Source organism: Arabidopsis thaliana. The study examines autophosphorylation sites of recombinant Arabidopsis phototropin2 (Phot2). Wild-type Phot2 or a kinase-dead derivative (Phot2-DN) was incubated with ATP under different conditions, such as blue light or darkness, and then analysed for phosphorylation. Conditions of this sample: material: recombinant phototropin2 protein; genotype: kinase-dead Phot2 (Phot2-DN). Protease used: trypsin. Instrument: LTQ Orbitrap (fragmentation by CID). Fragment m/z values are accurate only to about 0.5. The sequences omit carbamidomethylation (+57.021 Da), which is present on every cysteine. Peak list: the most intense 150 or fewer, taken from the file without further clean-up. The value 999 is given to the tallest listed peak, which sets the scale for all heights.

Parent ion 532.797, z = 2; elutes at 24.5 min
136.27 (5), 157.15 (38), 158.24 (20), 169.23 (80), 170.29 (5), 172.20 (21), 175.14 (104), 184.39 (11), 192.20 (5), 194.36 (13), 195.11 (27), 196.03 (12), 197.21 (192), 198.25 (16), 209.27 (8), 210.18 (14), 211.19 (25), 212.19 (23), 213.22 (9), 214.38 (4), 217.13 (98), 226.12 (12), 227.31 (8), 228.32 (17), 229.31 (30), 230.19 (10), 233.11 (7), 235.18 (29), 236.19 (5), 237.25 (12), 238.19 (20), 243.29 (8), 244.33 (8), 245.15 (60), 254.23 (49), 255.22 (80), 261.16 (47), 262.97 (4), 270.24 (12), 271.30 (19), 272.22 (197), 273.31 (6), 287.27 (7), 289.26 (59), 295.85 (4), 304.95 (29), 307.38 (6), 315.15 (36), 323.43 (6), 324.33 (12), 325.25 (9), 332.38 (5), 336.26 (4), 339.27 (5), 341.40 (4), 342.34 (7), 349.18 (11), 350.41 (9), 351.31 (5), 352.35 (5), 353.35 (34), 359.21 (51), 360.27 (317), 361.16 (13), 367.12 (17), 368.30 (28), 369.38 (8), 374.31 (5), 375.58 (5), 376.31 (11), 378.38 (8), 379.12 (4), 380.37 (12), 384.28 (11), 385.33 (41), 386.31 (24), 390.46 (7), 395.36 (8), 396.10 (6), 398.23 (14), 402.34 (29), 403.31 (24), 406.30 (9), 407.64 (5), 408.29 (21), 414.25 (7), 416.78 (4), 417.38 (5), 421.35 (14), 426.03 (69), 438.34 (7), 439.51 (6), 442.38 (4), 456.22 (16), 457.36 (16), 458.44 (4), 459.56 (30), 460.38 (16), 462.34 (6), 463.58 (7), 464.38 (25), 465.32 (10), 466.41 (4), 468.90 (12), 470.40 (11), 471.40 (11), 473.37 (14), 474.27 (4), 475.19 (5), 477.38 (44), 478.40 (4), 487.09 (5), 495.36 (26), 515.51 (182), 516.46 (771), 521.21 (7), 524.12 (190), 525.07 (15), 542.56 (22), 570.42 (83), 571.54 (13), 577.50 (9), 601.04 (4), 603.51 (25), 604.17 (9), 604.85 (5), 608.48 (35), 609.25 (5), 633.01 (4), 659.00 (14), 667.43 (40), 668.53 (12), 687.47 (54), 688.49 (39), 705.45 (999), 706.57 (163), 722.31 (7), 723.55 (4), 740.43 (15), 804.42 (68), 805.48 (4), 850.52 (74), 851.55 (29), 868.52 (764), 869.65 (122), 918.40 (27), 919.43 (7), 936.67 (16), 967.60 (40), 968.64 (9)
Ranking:
#1 PVYPLPHNK	near certain
Theoretical neutral mass: 1063.5815 Da; Neutral mass: 1063.579 Da; Order not shown by the fragments: none
Marked peaks: a2 169.23, b2 197.21, y2 261.16, y6++ 353.35, b3 360.27, b3 13C 361.16, y4 495.36, precursor-H2O++ 524.12, b5 570.42, b5 13C 571.54, y5 608.48, b6 667.43, b6 13C 668.53, y6-H2O 687.47, y6 705.45, y6 13C 706.57, b7 804.42, b7 13C 805.48, y7-H2O 850.52, y7 868.52, y7 13C 869.65, b8 918.40, b8 13C 919.43, y8 967.60, y8 13C 968.64